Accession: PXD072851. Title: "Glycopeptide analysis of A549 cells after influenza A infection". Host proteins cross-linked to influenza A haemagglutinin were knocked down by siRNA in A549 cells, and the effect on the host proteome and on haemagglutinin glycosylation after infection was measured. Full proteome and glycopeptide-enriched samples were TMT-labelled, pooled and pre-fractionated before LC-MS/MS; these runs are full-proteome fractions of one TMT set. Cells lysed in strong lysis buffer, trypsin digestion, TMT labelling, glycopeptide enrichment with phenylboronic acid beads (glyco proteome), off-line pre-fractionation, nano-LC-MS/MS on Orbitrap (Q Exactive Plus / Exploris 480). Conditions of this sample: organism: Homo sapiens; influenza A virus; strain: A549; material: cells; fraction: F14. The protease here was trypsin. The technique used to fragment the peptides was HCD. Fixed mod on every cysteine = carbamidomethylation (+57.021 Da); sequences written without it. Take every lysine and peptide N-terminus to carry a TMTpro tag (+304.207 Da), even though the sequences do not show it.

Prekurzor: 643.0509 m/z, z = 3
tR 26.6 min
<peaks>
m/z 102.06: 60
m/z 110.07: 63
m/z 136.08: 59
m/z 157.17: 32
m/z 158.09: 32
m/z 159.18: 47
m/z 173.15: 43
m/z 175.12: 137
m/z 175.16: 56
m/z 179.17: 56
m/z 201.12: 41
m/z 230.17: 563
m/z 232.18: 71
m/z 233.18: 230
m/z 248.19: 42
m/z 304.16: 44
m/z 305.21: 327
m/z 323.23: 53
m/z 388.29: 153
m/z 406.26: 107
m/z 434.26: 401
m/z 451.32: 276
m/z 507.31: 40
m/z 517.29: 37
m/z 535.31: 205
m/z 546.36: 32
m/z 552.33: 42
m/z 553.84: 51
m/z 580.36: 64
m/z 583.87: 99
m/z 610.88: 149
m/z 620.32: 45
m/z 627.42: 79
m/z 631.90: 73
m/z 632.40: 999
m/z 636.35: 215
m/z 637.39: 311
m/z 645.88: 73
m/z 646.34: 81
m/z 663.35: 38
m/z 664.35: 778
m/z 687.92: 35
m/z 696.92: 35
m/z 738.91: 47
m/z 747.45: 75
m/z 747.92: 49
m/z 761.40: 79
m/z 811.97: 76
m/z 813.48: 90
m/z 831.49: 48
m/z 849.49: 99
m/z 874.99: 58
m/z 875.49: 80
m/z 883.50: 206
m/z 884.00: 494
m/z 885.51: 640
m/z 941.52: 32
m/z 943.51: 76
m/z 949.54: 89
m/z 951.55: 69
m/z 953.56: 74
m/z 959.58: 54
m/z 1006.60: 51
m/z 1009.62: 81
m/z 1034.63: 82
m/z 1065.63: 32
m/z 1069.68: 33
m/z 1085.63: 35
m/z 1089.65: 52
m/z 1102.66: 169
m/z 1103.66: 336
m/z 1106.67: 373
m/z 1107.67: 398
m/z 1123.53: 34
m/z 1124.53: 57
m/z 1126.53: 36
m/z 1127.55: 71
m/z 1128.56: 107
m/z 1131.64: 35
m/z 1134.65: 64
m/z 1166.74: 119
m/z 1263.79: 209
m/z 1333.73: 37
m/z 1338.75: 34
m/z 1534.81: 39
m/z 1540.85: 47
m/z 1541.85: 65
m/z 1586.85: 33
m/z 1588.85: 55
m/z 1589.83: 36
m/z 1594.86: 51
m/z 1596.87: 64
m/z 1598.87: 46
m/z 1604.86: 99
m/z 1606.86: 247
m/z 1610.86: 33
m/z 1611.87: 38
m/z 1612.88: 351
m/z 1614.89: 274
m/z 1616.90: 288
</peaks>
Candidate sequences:
  ETEPPKGEK [99%]
Molecular formula: C67[13C]21H146N14[15N]6O26; Calculated mass: 1926.1244 Da; Precursor mass error: +3.4 ppm; Bond coverage: 8 of 8; Species: Homo sapiens; Neutral mass: 1926.131 Da; Order taken from the database: none
Fragment assignments:
ion	m/z
y1 +K	451.32
y2 +E	580.36
y3 +G	637.39
y4 +K	1069.68
y5 +P	1166.74
y5 2+	583.87
y6 +P	1263.79
y6 2+	632.40
y7 2+ +E	696.92
y8 2+ +T	747.45
b1 +E	434.26
b2 +T	535.31
b3 +E	664.35
b4 +P	761.40
b6 2+ +PK	645.88
b8 2+ +GE	738.91
y7-H2O 2+	687.92
b2-H2O	517.29
b3-H2O	646.34
a1	406.26
a2	507.31
a3	636.35
PPK internal	627.42
PPKGE internal	813.48
Imm-E	102.06
intact tag	305.21